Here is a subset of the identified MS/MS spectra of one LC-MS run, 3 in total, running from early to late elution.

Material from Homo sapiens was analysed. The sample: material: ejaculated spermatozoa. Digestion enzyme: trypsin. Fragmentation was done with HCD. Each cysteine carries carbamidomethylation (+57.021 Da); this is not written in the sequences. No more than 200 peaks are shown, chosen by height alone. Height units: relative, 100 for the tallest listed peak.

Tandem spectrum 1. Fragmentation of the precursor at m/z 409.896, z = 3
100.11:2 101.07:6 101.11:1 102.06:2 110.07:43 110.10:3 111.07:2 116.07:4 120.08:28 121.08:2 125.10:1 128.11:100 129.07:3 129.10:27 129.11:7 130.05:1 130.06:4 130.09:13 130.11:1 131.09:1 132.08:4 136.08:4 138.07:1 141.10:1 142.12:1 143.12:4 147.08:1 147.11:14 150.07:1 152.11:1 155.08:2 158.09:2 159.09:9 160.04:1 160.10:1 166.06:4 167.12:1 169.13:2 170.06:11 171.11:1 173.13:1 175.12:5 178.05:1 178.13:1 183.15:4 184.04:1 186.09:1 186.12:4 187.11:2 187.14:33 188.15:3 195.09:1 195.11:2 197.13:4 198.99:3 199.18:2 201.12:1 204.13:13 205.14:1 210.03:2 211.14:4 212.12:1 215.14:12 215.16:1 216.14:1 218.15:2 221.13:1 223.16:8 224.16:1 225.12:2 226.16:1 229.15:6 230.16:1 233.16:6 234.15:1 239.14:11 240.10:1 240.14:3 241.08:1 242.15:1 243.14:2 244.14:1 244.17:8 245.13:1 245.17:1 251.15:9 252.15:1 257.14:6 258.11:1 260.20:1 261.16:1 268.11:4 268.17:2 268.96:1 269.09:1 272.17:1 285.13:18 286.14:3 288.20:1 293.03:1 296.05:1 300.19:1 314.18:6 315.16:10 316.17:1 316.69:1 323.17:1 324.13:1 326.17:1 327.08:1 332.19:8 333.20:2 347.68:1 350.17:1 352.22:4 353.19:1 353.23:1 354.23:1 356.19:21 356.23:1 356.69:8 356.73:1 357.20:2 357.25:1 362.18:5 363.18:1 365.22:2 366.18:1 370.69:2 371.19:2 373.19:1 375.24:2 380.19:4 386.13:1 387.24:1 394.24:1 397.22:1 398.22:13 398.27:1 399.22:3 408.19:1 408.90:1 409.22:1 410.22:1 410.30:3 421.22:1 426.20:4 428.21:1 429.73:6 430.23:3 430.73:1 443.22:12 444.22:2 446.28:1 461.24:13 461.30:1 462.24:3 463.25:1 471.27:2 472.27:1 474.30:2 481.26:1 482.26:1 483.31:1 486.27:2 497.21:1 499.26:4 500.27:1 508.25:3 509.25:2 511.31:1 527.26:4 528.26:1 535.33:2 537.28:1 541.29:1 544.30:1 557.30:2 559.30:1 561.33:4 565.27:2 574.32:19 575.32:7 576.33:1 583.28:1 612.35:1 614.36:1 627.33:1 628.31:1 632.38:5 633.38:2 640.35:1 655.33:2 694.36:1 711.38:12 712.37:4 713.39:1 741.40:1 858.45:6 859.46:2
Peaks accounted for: 128.11 = a1, 110.07 = imm. H, 187.14 = internal-TL-CO, 120.08 = imm. F, 129.10 = y1-H2O, 356.19 = y6++, 574.32 = y5, 285.13 = internal-FH, 147.11 = y1, 461.24 = y4, 204.13 = y2, 130.09 = y1-NH3, 398.22 = internal-LFH, 443.22 = y4-H2O, 711.38 = y6, 215.14 = internal-TL, 239.14 = b2-H2O, 315.16 = y3-NH3, 251.15 = internal-HI, 332.19 = y3, 223.16 = internal-HI-CO, 356.69 = y6++ iso1, 129.11 = a1 iso1, 575.32 = y5 iso1, 257.14 = internal-FH-CO, 101.07 = imm. Q, 229.15 = a2, 314.18 = y3-H2O, 233.16 = internal-LF-CO, 429.73 = y7++, 858.45 = y7, 362.18 = internal-HIE-H2O, 499.26 = internal-TLFH, 186.12 = y2-H2O, 380.19 = internal-HIE, 197.13 = internal-TL-H2O, 527.26 = internal-FHIE, 352.22 = b3-H2O, 508.25 = internal-HIEQ, 462.24 = y4 iso1, 399.22 = internal-LFH iso1, 188.15 = internal-TL-CO iso1, 430.23 = y7++ iso1, 286.14 = internal-FH iso1, 859.46 = y7 iso1, 187.11 = y2-NH3, 102.06 = imm. E, 444.22 = y4-H2O iso1, 557.30 = y5-NH3, 357.20 = y6++ iso2, 158.09 = internal-QG-CO, 486.27 = y8++, 509.25 = internal-HIEQ iso1, 121.08 = imm. F iso1, 371.19 = internal-IEQ, 333.20 = y3 iso1, 243.14 = internal-IE, 225.12 = internal-IE-H2O, 111.07 = imm. H iso1, 316.17 = y3-NH3 iso1, 186.09 = internal-QG, 353.23 = b3-H2O iso1, 131.09 = y1-NH3 iso1, 430.73 = y7++ iso2, 205.14 = y2 iso1, 347.68 = y6-NH3++, 240.10 = internal-EQ-H2O, 500.27 = internal-TLFH iso1, 101.11 = imm. K, 261.16 = internal-LF, 528.26 = internal-FHIE iso1, 511.31 = internal-LFHI, 541.29 = b9++, 252.15 = internal-HI iso1, 216.14 = internal-TL iso1, 258.11 = internal-EQ, 230.16 = a2 iso1, 428.21 = internal-IEQG, 576.33 = y5 iso2, 224.16 = internal-HI-CO iso1
Possible sequences:
* (ac)-LTLFHIEQGK [99%]
Mods: acetylation on the N-terminus; Protein's organism: Homo sapiens; Precursor neutral mass: 1226.666 Da

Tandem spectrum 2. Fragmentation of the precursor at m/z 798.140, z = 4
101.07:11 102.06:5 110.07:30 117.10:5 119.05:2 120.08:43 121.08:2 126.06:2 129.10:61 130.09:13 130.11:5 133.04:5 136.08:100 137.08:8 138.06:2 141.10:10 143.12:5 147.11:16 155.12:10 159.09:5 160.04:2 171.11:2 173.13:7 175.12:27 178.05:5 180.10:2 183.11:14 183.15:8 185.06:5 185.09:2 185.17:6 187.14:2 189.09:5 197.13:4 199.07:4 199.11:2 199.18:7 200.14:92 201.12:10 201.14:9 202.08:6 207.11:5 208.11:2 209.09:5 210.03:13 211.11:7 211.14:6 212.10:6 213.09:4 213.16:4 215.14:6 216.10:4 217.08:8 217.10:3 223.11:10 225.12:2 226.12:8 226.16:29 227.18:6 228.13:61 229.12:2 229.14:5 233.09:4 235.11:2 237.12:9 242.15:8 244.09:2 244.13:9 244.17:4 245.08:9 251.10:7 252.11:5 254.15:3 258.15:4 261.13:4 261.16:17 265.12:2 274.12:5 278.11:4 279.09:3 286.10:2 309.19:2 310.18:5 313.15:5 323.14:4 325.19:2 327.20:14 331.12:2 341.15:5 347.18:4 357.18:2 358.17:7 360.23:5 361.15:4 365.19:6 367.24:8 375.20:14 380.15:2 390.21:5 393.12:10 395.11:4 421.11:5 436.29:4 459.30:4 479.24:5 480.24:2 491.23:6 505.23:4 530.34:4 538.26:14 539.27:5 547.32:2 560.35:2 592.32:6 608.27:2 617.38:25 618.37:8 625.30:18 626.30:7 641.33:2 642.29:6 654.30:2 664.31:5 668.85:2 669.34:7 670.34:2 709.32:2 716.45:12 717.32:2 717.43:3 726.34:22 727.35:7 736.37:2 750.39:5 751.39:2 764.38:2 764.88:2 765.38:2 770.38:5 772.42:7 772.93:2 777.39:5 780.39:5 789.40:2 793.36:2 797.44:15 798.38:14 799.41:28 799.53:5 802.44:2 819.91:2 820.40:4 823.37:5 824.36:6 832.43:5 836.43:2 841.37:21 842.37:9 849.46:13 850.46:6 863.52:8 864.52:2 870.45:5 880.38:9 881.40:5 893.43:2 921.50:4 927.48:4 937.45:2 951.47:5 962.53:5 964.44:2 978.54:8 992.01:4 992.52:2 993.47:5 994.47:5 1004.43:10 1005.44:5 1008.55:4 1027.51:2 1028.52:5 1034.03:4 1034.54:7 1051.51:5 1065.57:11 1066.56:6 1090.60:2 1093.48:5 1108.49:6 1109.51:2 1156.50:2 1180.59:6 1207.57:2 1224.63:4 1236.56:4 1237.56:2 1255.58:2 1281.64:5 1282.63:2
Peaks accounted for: 136.08 = imm. Y, 200.14 = a2, 129.10 = y1-H2O, 228.13 = b2, 120.08 = imm. F, 110.07 = imm. H, 226.16 = internal-PK, 726.34 = y6, 841.37 = y7, 625.30 = y5, 261.16 = y2, 147.11 = y1, 375.20 = y3, 327.20 = b3, 538.26 = y4, 130.09 = y1-NH3, 101.07 = imm. Q, 1004.43 = y8, 223.11 = internal-SY-CO, 201.14 = a2 iso1, 842.37 = y7 iso1, 237.12 = internal-TY-CO, 244.13 = y2-NH3, 217.08 = internal-DT, 183.15 = internal-PL-CO, 226.12 = internal-QP, 137.08 = imm. Y iso1, 727.35 = y6 iso1, 211.11 = b2-NH3, 772.42 = b14++, 358.17 = y3-NH3, 251.10 = internal-SY, 626.30 = y5 iso1, 185.17 = internal-IV-CO, 211.14 = internal-PL, 229.14 = b2 iso1, 102.06 = imm. E, 130.11 = y1-H2O iso1, 310.18 = b3-NH3, 189.09 = internal-TS, 539.27 = y4 iso1, 1005.44 = y8 iso1, 313.15 = y5++, 261.13 = y4-NH3++, 992.01 = b17++, 213.16 = internal-IV, 1034.03 = b18-NH3++, 216.10 = internal-SQ, 278.11 = internal-YN, 199.07 = internal-DT-H2O, 436.29 = internal-PKPL, 233.09 = internal-SY-H2O, 309.19 = b3-H2O, 772.93 = b14++ iso1, 709.32 = y6-NH3, 654.30 = internal-PSQFGH, 185.09 = internal-PS, 380.15 = internal-TYD, 121.08 = imm. F iso1, 265.12 = internal-TY, 325.19 = internal-VQP, 608.27 = y5-NH3
Possible sequences:
* NIVQPKPLPSQFGHYFETTYDTSYNNK with an M+1 precursor [90%]
Mods: none; Protein's organism: Homo sapiens; Precursor neutral mass: 3188.531 Da (M+1 peak)

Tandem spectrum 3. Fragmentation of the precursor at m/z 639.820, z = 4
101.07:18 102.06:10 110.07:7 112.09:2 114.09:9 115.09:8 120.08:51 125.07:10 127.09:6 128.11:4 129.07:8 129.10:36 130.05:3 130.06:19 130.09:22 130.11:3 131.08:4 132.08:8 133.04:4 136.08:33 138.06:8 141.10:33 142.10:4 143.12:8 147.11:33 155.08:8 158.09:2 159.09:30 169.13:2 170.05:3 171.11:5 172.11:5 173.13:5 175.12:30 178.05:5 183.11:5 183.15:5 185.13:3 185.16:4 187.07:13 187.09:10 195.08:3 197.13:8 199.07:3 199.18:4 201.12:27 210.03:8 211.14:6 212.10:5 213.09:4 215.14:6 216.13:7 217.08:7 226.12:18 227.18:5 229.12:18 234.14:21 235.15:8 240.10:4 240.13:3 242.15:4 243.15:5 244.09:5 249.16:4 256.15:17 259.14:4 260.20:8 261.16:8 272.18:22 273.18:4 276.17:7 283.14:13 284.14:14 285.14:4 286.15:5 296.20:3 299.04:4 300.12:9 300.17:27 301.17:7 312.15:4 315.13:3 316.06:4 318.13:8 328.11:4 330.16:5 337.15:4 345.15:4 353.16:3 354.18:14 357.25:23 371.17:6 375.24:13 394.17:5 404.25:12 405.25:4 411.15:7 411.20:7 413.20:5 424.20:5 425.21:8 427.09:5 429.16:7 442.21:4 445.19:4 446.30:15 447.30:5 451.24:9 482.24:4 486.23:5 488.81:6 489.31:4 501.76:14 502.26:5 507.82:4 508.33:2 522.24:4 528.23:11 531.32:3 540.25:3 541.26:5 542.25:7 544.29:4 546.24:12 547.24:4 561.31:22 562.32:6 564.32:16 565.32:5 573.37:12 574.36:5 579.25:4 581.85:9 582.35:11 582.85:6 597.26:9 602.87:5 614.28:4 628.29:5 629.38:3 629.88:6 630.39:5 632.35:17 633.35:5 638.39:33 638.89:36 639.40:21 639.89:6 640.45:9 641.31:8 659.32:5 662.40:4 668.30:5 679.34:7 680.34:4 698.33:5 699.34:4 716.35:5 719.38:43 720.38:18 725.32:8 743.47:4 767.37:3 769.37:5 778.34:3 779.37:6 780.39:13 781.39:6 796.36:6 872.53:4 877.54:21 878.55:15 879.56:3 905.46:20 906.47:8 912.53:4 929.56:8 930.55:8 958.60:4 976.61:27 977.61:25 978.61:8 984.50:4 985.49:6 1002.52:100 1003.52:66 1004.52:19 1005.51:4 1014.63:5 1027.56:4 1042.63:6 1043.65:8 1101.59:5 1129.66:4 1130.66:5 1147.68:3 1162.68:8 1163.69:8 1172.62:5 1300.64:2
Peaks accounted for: 1002.52 = y8, 1003.52 = y8 iso1, 719.38 = y6, 159.09 = imm. W, 175.12 = y1, 201.12 = a2, 561.31 = y4, 905.46 = y7, 1004.52 = y8 iso2, 101.07 = imm. Q, 229.12 = b2, 720.38 = y6 iso1, 632.35 = y5, 354.18 = internal-PQQ, 501.76 = y8++, 375.24 = y3, 283.14 = internal-GPQ, 546.24 = b5, 528.23 = b5-H2O, 102.06 = imm. E, 300.12 = internal-TDT-H2O, 318.13 = internal-TDT, 425.21 = internal-PQQA, 906.47 = y7 iso1, 276.17 = y2, 411.20 = internal-GPQQ, 562.32 = y4 iso1, 371.17 = internal-PWS, 985.49 = y8-NH3, 330.16 = b3, 1172.62 = y10, 769.37 = b8-H2O, 1101.59 = y9, 698.33 = b7-H2O, 659.32 = b6, 716.35 = b7, 244.09 = internal-GEG, 628.29 = internal-PWSAW, 633.35 = y5 iso1, 502.26 = y8++ iso1, 312.15 = b3-H2O, 259.14 = y2-NH3, 1005.51 = y19++, 699.34 = b7-H2O iso1, 445.19 = b4, 547.24 = b5 iso1, 984.50 = y8-H2O, 345.15 = internal-WSA, 442.21 = internal-PWSA, 544.29 = y4-NH3, 242.15 = internal-IGA, 315.13 = internal-GAGE, 158.09 = y1-NH3, 112.09 = imm. R-NH3
Possible sequences:
* VETDTIGAGEGPQQAVPWSAWVTR with an M+1 precursor [90%]
Mods: none; Protein's organism: Homo sapiens; Precursor neutral mass: 2555.251 Da (M+1 peak)